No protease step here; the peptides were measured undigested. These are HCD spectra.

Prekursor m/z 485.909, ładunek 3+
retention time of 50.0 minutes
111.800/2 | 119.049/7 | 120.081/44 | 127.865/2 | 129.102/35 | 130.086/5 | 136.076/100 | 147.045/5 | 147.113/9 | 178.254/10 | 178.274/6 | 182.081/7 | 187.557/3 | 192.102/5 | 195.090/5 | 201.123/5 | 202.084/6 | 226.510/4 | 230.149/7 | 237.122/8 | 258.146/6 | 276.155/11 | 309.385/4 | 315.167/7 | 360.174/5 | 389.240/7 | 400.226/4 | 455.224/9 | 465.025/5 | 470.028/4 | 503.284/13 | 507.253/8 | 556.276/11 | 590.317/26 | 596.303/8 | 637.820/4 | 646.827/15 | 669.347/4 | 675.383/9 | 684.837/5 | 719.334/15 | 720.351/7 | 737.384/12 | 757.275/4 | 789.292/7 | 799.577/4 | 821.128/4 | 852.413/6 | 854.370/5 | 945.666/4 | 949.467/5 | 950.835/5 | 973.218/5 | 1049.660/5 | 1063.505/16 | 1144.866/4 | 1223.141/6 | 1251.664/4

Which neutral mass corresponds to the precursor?
First m/z − 1.00728, then × 3: 1454.705 Da.

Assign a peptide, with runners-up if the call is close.
YTKGGPDFSNLEK
Probability: 99%
Lower-ranked matches: -

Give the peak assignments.
ion	m/z
immonium F	120.081
y1-H2O	129.102
y1-NH3	130.086
immonium Y	136.076
y1	147.113
internal SN	202.084
internal TK	230.149
a2	237.122
y2-H2O	258.146
y2	276.155
internal SNL	315.167
b7^2	360.174
y3	389.240
y4	503.284
b5	507.253
y5	590.317
y11^2	596.303
y12-H2O^2	637.820
y12^2	646.827
b7	719.334
y6-NH3	720.351
y6	737.384
y7	852.413
y8	949.467
y10	1063.505

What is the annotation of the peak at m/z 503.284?
mz=503.284; ion=y4; description=the last 4 residues (NLEK), charge 1+

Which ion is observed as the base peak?
The ion immonium Y gives the peak at m/z 136.076; it corresponds to the immonium ion of tyrosine.